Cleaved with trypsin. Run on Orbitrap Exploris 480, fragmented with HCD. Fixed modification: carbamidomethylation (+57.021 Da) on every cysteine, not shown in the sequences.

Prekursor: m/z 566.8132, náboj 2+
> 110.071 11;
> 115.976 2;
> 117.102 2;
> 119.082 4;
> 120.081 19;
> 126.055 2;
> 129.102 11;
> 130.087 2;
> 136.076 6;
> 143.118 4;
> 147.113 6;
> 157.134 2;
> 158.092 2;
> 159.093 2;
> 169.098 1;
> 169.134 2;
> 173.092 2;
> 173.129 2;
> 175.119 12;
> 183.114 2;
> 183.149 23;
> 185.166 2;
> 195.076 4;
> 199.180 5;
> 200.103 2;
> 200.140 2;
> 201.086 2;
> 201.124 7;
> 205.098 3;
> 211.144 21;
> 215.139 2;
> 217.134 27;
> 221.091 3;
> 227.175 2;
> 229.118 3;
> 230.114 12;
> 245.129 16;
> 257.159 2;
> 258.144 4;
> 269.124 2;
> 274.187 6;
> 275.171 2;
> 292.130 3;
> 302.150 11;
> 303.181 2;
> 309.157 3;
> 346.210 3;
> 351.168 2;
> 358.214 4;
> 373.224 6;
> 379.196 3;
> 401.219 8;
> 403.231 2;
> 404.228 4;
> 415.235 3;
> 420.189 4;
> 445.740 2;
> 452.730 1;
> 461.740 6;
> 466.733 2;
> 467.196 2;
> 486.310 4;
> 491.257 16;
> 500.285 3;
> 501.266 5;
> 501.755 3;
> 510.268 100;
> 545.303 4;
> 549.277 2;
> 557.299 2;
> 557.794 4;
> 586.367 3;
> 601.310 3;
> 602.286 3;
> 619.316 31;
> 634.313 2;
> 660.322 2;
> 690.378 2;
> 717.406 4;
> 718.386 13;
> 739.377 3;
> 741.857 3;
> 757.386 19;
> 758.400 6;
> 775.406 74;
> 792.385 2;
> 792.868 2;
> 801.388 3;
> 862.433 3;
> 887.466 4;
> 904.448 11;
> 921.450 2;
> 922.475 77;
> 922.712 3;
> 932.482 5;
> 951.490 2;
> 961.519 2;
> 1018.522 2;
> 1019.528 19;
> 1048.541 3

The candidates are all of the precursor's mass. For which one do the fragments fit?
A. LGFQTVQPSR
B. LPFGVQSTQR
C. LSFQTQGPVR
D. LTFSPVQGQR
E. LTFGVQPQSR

B.

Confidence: 90%
Matched peaks:
175.119 y1
303.181 y2
404.228 y3
491.257 y4
619.316 y5
718.386 y6
775.406 y7
922.475 y8
461.740 y8++
1019.528 y9
510.268 y9++
211.144 b2
358.214 b3
415.235 b4
158.092 y1-NH3
601.310 y5-H2O
602.286 y5-NH3
501.266 y9-H2O++
501.755 y9-NH3++
183.149 a2
205.098 int(FG)
217.134 int(PF-CO)
230.114 int(TQ)
245.129 int(PF)
302.150 int(PFG)
401.219 int(PFGV)
120.081 imm(F)